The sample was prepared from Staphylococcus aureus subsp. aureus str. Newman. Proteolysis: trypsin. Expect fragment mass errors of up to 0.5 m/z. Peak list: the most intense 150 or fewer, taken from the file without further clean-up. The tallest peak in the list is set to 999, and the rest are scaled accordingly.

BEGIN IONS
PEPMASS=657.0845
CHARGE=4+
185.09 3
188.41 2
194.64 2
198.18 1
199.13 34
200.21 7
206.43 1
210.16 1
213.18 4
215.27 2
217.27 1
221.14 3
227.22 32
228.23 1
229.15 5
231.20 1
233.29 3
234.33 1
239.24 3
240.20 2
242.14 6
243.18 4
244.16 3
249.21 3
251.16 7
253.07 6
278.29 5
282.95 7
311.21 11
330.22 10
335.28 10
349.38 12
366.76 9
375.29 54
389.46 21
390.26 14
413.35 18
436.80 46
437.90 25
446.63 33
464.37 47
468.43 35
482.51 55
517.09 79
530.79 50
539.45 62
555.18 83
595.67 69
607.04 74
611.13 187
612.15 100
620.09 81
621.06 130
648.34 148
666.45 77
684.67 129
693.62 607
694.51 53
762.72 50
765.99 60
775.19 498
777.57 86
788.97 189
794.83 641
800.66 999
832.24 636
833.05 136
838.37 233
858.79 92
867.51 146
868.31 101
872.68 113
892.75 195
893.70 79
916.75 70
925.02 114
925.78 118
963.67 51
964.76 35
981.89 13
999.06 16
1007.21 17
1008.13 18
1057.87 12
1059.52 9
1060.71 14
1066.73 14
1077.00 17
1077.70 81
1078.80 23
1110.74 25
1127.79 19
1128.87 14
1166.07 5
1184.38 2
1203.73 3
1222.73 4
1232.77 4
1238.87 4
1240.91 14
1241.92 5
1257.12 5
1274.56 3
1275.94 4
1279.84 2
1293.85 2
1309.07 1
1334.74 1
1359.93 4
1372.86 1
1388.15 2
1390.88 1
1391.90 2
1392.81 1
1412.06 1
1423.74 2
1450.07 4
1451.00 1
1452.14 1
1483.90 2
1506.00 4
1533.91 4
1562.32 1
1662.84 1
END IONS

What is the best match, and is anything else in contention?
LLDK(+8)GEIDANYFQHTPYLNTEK(+8) - high, 99%

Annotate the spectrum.
872.68	y7
436.80	y7++
1110.74	y9
620.09	y10++
693.62	y11++
775.19	y12++
517.09	y12+++
832.24	y13++
555.18	y13+++
867.51	y14++
925.02	y15++
800.66	y20+++
838.37	y21+++
227.22	b2
777.57	b7
389.46	b7++
892.75	b8
963.67	b9
1077.70	b10
539.45	b10++
621.06	b11++
684.67	y11-H2O++
765.99	y12-H2O++
858.79	y14-H2O++
893.70	b8 isotope
964.76	b9 isotope
1078.80	b10 isotope

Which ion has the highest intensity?
The ion observed at m/z 800.66 is y20+++. It represents the last 20 residues (DKGEIDANYFQHTPYLNTEK), charge 3+.